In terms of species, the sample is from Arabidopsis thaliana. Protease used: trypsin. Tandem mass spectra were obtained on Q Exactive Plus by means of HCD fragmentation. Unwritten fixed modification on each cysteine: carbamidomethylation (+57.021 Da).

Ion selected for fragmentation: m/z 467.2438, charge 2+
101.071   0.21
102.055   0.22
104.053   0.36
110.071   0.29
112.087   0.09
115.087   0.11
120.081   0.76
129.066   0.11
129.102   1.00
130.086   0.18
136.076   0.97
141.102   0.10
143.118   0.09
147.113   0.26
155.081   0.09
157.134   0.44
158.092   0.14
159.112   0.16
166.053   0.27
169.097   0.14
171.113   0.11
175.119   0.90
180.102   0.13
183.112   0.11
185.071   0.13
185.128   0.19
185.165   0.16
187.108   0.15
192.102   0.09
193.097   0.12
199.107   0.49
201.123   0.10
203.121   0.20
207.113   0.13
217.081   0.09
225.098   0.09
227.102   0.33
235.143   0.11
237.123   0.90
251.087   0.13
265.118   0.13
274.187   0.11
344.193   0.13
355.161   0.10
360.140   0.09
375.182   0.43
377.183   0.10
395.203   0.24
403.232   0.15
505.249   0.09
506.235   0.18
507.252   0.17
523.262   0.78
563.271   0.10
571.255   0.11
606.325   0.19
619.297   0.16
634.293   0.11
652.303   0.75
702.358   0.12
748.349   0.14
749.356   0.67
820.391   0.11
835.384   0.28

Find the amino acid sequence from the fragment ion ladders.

The 2+ precursor ion, m/z 467.2438, has neutral mass 932.473 Da.

y series, C-terminal end first, starting from the mass of water plus a proton (19.018):
y1 175.119: +156.101 = R
y3 395.203: +220.084 = a gap that may be G + Y (this step gives no order)
y4 523.262: +128.059 = Q
y5 652.303: +129.041 = E
y6 749.356: +97.053 = P
y7 820.391: +71.035 = A
Step from the final y ion to the whole peptide (MH+): 113.09 = L/I

Together the steps give LAPEQ[gap 220.084]R, with each open stretch written as its mass. L stands for leucine or isoleucine, which have the same mass.

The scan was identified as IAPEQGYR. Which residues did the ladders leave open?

Gap 220.084 -> GY (220.085)
Peptide mass: 932.472 Da (calculated).

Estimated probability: 99%
Fragment annotation: 101.071 immonium Q, 102.055 immonium E, 112.087 immonium R-NH3, 136.076 immonium Y, 157.134 a2, 158.092 y1-NH3, 175.119 y1, 185.128 b2, 355.161 internal-PEQ, 375.182 y6++, 395.203 y3, 505.249 y4-H2O, 506.235 y4-NH3, 523.262 y4, 634.293 y5-H2O, 652.303 y5, 749.356 y6, 820.391 y7